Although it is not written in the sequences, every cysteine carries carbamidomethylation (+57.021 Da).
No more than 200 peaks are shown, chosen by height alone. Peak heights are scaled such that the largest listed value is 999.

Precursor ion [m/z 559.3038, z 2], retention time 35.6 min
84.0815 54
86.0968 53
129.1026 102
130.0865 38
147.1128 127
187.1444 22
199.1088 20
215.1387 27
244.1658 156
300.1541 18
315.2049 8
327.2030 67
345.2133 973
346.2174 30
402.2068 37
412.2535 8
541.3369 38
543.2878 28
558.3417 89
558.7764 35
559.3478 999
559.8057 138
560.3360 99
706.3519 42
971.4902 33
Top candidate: LTGRDYPPAK
Match probability: 99%
Next best: none found
Monoisotopic mass: 1116.5928 Da
Precursor mass error: +0.3 ppm
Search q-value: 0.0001
Protein match: Hydrolase, isochorismatase family (PP_1826, Q88LV1)
Neutral mass: 1116.593 Da
Order not fixed by the main ion series: L1-T2, G3-D5, P8-A9
Peak assignments: [(147.1128, "y1"), (315.2049, "y3"), (412.2535, "y4"), (215.1387, "b2"), (543.2878, "b5"), (706.3519, "b6"), (402.2068, "b7++"), (971.4902, "b9"), (129.1026, "y1-H2O"), (130.0865, "y1-NH3"), (187.1444, "a2"), (244.1658, "a3"), (84.0815, "imm(K-NH3)"), (86.0968, "imm(L/I)")]

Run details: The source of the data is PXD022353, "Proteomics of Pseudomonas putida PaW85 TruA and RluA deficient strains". Sample organism: Pseudomonas putida KT2440. The digestion used trypsin. What were the spectra measured on? LTQ Orbitrap XL.